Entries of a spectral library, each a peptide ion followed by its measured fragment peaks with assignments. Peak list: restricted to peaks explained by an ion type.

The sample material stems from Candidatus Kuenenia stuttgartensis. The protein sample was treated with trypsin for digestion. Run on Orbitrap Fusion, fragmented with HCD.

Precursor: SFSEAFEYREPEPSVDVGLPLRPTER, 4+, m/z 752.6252
120.0815 <174> <immonium F>
175.1200 <100> <y1>
201.0881 <63> <internal EA>
207.1139 <885> <a2>
217.0831 <85> <internal SE>
235.1090 <224> <b2>
270.1099 <69> <internal SEA-H2O>
288.1205 <77> <internal SEA>
304.1306 <70> <b3-H2O>
322.1413 <80> <b3>
426.2425 <40> <y7-NH3^2+>
433.1741 <47> <b4-H2O>
502.2645 <41> <y4>
504.2106 <55> <b5-H2O>
512.6249 <87> <y14^3+>
569.3434 <588> <y10^2+>
626.8568 <85> <y11^2+>
676.3913 <69> <y12^2+>
683.0396 <41> <y18^3+>
719.9084 <103> <y13^2+>
737.3938 <291> <y19^3+>
768.4344 <420> <y14^2+>
780.4083 <224> <y20^3+>
829.4312 <475> <y21^3+>
851.4778 <90> <y7-NH3>
853.1101 <377> <y22^3+>
853.4445 <835> <y22^3+ 13C>
881.4826 <135> <y16^2+>
896.1250 <213> <y23^3+>
925.1357 <999> <y24^3+>
1472.6393 <45> <b12>
Assignment confidence: 0.99